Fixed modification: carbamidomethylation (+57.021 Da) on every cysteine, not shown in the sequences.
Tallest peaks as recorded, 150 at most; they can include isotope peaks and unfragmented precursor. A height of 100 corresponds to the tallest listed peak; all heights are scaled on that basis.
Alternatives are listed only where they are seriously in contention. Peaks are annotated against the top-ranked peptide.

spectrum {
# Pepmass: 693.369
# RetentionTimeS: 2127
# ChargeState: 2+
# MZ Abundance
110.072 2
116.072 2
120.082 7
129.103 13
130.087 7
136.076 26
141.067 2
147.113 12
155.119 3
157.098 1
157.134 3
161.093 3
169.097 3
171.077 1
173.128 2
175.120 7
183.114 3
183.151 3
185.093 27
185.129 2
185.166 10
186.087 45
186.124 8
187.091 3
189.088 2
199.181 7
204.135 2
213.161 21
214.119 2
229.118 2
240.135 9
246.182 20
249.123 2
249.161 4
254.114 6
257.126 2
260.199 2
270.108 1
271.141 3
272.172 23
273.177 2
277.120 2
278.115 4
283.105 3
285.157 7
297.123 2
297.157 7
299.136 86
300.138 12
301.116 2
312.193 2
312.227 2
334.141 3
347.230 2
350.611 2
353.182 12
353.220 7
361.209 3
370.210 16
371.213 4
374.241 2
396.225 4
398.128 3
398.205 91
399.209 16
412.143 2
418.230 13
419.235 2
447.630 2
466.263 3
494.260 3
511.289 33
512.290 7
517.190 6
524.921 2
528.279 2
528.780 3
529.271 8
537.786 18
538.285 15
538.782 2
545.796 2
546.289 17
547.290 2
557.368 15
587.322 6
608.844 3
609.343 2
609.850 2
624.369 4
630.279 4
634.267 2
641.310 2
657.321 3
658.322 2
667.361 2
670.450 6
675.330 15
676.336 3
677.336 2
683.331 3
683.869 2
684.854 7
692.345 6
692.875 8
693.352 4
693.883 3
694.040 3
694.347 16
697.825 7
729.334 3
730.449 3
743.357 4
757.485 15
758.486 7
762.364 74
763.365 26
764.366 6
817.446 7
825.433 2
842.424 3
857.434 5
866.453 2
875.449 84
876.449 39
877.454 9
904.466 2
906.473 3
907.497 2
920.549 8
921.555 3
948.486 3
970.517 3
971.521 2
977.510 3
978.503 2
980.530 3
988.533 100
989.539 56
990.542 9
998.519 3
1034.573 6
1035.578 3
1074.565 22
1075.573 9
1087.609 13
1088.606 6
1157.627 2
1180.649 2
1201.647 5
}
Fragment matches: 147.11: y1+ +K, 246.18: y2+ +V, 361.21: y3+ +D, 418.23: y4+ +G, 546.29: y5+ +Q, 675.33: y6+ +E, 762.36: y7+ +S, 875.45: y8+ +L, 988.53: y9+ +L, 1087.61: y10+ +V, 1201.65: y11+ +N, 185.09: b2+ +[+42.0106]-AA, 299.14: b3+ +N, 398.21: b4+ +V, 511.29: b5+ +L, 624.37: b6+ +L, 129.10: y1-H2O+, 130.09: y1-NH3+, 528.28: y5-H2O+, 657.32: y6-H2O+, 857.43: y8-H2O+, 970.52: y9-H2O+, 494.26: b5-NH3+, 157.10: a2+, 271.14: a3+, 370.21: a4+, 684.85: precursor-NH3++, 185.17: internal VL-CO, 186.09: internal AN, 186.12: internal NV-CO, 213.16: internal VL, 214.12: internal NV, 285.16: internal ANV, 301.12: internal QGD, 187.09: internal AN isotope, 300.14: b3+ isotope, 371.21: a4+ isotope, 399.21: b4+ isotope, 419.24: y4+ isotope, 512.29: b5+ isotope, 547.29: y5+ isotope, 658.32: y6-H2O+ isotope, 676.34: y6+ isotope, 677.34: y6+ 2nd isotope, 763.37: y7+ isotope, 764.37: y7+ 2nd isotope, 876.45: y8+ isotope, 877.45: y8+ 2nd isotope, 971.52: y9-H2O+ isotope, 989.54: y9+ isotope, 990.54: y9+ 2nd isotope, 1088.61: y10+ isotope
Interpretation: [+42.0106]-AANVLLSEQGDVK
Probability correct: 99%
PTMs: acetylation on the N-terminus | Calculated mass: 1384.7198 Da | Intensity explained: 67% | Residues whose order the peaks leave open: A1-A2

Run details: Organism(s): Homo sapiens. The peptides result from digestion with trypsin. The method of fragmentation was HCD.